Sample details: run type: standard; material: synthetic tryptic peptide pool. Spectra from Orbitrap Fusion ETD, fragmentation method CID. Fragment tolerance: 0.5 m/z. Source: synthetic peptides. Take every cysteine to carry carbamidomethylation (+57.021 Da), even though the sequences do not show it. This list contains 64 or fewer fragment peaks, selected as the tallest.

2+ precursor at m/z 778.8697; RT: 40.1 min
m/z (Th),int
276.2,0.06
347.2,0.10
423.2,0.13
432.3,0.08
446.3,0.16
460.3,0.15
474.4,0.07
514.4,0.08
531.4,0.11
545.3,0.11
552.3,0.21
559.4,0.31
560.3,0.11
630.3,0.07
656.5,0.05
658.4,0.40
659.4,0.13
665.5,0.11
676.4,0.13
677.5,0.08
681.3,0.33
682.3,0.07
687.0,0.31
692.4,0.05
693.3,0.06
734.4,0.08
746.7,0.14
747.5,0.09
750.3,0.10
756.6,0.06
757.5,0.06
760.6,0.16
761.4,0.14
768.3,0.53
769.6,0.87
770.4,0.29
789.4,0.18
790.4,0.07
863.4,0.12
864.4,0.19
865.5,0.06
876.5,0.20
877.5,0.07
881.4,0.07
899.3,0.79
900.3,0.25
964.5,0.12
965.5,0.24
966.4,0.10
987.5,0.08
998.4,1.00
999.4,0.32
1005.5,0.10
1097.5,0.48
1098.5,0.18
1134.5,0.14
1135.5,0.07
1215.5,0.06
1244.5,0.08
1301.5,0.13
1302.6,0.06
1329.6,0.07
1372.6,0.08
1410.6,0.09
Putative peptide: AIAGFVVMSEEM[+15.9949]EK (0.99)
Elemental formula: C67H109N15O23S2; Share of listed intensity explained: 75%; Cleavages seen: 12 of 13; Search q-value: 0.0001; Measured neutral mass: 1555.725 Da
Assignments: 276.2 y2; 423.2 y3; 432.3 a5; 460.3 b5; 531.4 a6; 552.3 y4; 559.4 b6; 560.3 b6 13C; 630.3 a7; 658.4 b7; 659.4 b7 13C; 681.3 y5; 682.3 y5 13C; 687.0 y12 2+; 734.4 y13-H2O 2+; 750.3 y6-H2O; 768.3 y6; 769.6 prec-H2O 2+; 789.4 b8; 790.4 b8 13C; 876.5 b9; 877.5 b9 13C; 881.4 y7-H2O; 899.3 y7; 900.3 y7 13C; 987.5 b10-H2O; 998.4 y8; 999.4 y8 13C; 1005.5 b10; 1097.5 y9; 1098.5 y9 13C; 1134.5 b11; 1135.5 b11 13C; 1244.5 y10; 1301.5 y11; 1302.6 y11 13C; 1372.6 y12; 1410.6 b13